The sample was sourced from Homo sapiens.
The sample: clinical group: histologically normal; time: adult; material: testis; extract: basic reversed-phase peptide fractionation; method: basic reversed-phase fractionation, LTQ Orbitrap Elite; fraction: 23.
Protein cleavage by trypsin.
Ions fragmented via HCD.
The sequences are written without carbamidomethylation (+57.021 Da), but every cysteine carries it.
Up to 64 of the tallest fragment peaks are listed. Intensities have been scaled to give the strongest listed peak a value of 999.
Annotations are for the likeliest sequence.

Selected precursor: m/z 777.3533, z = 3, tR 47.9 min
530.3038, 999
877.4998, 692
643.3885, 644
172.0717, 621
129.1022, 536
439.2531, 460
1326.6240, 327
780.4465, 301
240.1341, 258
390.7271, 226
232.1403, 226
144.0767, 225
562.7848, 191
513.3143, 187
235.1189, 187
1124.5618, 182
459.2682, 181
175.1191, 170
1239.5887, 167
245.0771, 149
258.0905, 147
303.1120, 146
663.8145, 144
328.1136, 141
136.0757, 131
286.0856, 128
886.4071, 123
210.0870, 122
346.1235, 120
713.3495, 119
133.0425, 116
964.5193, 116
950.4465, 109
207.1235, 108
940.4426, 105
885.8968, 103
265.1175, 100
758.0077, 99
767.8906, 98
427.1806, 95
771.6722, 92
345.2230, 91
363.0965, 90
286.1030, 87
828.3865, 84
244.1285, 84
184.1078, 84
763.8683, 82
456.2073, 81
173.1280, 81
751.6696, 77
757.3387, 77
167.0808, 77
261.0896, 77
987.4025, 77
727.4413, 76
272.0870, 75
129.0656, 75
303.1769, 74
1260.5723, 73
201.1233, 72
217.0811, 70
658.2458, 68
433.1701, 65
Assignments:
133.0425	immonium C(cam)
144.0767	a1
172.0717	b1
173.1280	internal-TV-CO
175.1191	y1
201.1233	internal-TV
207.1235	internal-PH-CO
217.0811	internal-DE-CO
232.1403	y2
235.1189	internal-PH
244.1285	internal-KD
245.0771	internal-DE
261.0896	internal-ME
286.0856	b2-NH3
303.1120	b2
328.1136	internal-DET-H2O
345.2230	y3
346.1235	internal-DET
363.0965	internal-SDC
390.7271	y7 2+
439.2531	y8 2+
459.2682	y4
530.3038	y5
562.7848	y10 2+
643.3885	y6
658.2458	b5-NH3
663.8145	y12 2+
713.3495	y13 2+
763.8683	y14 2+
771.6722	precursor-NH3 3+
780.4465	y7
828.3865	y15 2+
877.4998	y8
987.4025	b8-NH3
1124.5618	y10
1239.5887	y11
1326.6240	y12
Best candidate: [Carbamyl]-QMEKDETVSDCSPHIANIGR, very high
Molecular formula: C93H152N30O36S2
Calculated mass: 2329.0427 Da
Error: -2.0 ppm
Explained intensity: 71%
Bonds covered: 16 of 19
Precursor neutral mass: 2329.038 Da
Order not shown by the fragments: E3-D5, C11-S12